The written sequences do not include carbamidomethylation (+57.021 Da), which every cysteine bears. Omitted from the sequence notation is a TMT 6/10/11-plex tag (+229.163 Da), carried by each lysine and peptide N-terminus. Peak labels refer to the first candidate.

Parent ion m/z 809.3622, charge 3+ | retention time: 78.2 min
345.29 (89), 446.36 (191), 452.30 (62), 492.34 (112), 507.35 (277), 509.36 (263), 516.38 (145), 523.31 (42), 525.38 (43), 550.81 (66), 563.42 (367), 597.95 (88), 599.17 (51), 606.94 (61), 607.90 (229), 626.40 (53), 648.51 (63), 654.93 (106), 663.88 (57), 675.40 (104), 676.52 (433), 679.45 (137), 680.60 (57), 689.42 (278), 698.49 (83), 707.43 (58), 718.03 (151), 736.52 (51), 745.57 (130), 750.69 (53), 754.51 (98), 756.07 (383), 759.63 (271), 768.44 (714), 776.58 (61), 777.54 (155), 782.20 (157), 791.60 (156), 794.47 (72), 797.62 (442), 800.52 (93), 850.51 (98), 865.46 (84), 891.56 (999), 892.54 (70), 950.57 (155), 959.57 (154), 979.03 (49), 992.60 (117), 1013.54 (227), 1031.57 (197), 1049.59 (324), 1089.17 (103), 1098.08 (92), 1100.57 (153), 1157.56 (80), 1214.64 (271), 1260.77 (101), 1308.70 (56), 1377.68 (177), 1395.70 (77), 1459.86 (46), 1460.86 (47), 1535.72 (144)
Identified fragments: 452.30 y4; 509.36 y5; 679.45 y7; 794.47 y8; 891.56 y9; 446.36 y9++; 992.60 y10; 1049.59 y11; 525.38 y11++; 606.94 y12++; 663.88 y14++; 707.43 y15++; 736.52 b5; 850.51 b6; 1013.54 b7; 507.35 b7++; 1100.57 b8; 550.81 b8++; 1157.56 b9; 1214.64 b10; 607.90 b10++; 1377.68 b11; 689.42 b11++; 718.03 b12++; 1535.72 b13; 768.44 b13++; 959.57 b17++; 1098.08 b20++; 492.34 y5-NH3; 776.58 y8-H2O; 777.54 y8-NH3; 1031.57 y11-H2O; 516.38 y11-H2O++; 597.95 y12-H2O++; 626.40 y13-H2O++; 1308.70 y14-H2O; 654.93 y14-H2O++; 1395.70 y15-H2O; 698.49 y15-H2O++; 759.63 b13-H2O++; 865.46 b15-H2O++; 950.57 b17-H2O++; 979.03 b18-H2O++; 1089.17 b20-H2O++; 680.60 y7 13C; 892.54 y9 13C
Peptide: MGM(+15.99)GNNYSGGYGTPDGLGGYGR (70%) / M(+15.99)GMGNNYSGGYGTPDGLGGYGR (30%)
The site of the modification is ambiguous.
Organism: Homo sapiens; Precursor neutral mass: 2425.065 Da

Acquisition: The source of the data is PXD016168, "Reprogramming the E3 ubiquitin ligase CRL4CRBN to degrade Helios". Sampled organism(s): Homo sapiens. Sample details: run type: fraction series; strain: Jurkat; material: cells; health: T-cell acute lymphoblastic leukemia cell line; time: 4 hours; tmt channels: vehicle (DMSO) x3, ALV1 1 µM, ALV2 1 µM; fraction: 15. Proteins were proteolysed with trypsin. MS2 spectra: CID, acquired on Orbitrap Fusion Lumos. Low-resolution MS/MS; allow 0.5 m/z on fragment masses.